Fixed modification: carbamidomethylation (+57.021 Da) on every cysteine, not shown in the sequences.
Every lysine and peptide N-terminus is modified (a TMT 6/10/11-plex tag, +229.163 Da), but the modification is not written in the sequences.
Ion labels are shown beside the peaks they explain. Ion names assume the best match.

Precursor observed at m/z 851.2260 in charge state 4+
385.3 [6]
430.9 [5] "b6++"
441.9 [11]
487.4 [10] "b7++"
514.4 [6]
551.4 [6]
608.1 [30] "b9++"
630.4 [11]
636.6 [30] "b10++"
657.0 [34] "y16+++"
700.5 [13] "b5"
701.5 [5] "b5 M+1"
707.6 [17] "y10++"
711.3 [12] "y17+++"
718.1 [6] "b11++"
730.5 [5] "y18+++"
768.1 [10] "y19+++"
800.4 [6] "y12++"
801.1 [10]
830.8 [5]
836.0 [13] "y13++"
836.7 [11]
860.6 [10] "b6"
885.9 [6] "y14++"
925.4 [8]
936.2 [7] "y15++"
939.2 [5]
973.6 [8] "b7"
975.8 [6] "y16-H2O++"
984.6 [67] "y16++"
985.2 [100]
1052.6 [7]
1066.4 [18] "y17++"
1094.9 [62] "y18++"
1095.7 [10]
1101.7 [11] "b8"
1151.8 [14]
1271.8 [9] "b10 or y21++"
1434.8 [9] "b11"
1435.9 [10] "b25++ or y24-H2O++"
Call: NVASVCLQIGYPTVASVPHSIINGYKR
Estimated confidence: confident, 99%
Modified residues: only the fixed ones
Molecular formula: C147[13C]8H251N39[15N]2O42S
Calculated monoisotopic mass: 3400.8695 Da
Error: +1.6 ppm
Cleavages seen: 12 of 26
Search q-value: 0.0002
Organism: Homo sapiens
Observed mass: 3400.875 Da
Residues whose order the peaks leave open: N1-V5, S16-V17, P18-R27

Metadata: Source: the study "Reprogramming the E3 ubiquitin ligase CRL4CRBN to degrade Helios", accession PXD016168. The origin of the sample is Homo sapiens. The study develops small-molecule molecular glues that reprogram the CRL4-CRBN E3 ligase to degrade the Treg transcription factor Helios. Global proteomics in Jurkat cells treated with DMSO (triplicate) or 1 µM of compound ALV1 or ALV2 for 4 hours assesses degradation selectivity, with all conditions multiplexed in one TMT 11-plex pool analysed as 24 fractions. Experimental condition: run type: fraction series; strain: Jurkat; material: cells; health: T-cell acute lymphoblastic leukemia cell line; time: 4 hours; tmt channels: vehicle (DMSO) x3, ALV1 1 µM, ALV2 1 µM; fraction: 18. Protease: trypsin. The measurements used Orbitrap Fusion Lumos as the mass spectrometer and CID for fragmentation. MS2 resolution: low (0.5 m/z tolerance).